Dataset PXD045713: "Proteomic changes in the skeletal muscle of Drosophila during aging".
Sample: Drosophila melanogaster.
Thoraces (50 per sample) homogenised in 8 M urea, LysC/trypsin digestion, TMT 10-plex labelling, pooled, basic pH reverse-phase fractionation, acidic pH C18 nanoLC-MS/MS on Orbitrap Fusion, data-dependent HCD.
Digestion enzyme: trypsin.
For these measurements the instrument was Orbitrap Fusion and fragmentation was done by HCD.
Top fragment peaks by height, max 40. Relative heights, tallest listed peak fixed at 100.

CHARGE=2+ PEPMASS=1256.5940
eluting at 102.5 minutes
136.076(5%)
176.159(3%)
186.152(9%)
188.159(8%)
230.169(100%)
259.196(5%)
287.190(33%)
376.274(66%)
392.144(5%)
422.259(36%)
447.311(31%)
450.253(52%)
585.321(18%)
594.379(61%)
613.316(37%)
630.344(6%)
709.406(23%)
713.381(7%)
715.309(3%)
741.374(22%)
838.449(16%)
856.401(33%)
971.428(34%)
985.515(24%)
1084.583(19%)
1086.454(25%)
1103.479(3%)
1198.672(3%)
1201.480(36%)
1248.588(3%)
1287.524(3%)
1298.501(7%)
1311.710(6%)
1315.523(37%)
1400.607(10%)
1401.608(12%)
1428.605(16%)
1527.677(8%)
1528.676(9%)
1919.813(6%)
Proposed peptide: (tmt)-GYYQDDDDNIVFEDFAK(tmt) [near certain]
Calculated mass: 2511.1847 Da
Matched intensity: 95%
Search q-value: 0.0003
Species: Drosophila melanogaster
Ions assigned: 376.274 y1; 447.311 y2; 594.379 y3; 709.406 y4; 838.449 y5; 985.515 y6; 1084.583 y7; 1311.710 y9; 287.190 b1; 450.253 b2; 613.316 b3; 741.374 b4; 856.401 b5; 971.428 b6; 1086.454 b7; 1201.480 b8; 1315.523 b9; 1428.605 b10; 1527.677 b11; 1298.501 b9-NH3; 259.196 a1; 422.259 a2; 585.321 a3; 713.381 a4; 1287.524 a9; 1400.607 a10; 392.144 internal-FED; 136.076 immonium Y; 230.169 tag ion; 1401.608 a10 M+1; 1528.676 b11 M+1